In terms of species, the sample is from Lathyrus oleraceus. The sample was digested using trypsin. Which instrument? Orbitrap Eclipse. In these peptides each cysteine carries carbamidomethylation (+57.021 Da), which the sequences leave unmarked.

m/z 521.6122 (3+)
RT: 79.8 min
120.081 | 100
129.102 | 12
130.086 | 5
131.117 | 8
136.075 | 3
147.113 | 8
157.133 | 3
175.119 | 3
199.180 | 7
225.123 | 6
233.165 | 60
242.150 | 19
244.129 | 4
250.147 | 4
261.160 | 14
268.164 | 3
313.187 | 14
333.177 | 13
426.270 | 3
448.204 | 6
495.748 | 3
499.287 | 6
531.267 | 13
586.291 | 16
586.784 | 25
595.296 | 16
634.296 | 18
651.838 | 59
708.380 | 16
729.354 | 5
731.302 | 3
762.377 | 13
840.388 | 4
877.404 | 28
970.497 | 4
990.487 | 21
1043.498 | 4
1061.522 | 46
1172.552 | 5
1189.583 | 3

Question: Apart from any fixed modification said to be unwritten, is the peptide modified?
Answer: None to report.

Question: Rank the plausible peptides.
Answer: FLLQAIDKWDGEK, very high, 99%

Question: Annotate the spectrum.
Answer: 147.113: y1; 333.177: y3; 448.204: y4; 762.377: y6; 877.404: y7; 990.487: y8; 495.748: y8²⁺; 1061.522: y9; 531.267: y9²⁺; 1189.583: y10; 595.296: y10²⁺; 651.838: y11²⁺; 708.380: y12²⁺; 261.160: b2; 129.102: y1-H2O; 130.086: y1-NH3; 1172.552: y10-NH3; 586.291: y10-H2O²⁺; 586.784: y10-NH3²⁺; 233.165: a2; 242.150: int. LQ; 244.129: int. DK; 313.187: int. LQA; 426.270: int. LLQA; 120.081: imm F

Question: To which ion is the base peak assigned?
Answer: Identity of m/z 120.081: imm F - the immonium ion of phenylalanine.

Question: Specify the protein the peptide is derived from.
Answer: Tetratricopeptide repeat domain-containing protein pyg7 (KIW84_065046, A0A9D5A6Y0, Pisum sativum), residues 211 to 223.

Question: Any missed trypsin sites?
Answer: Yes, 1; the enzyme did not cut after K8.

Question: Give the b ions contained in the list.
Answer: b2.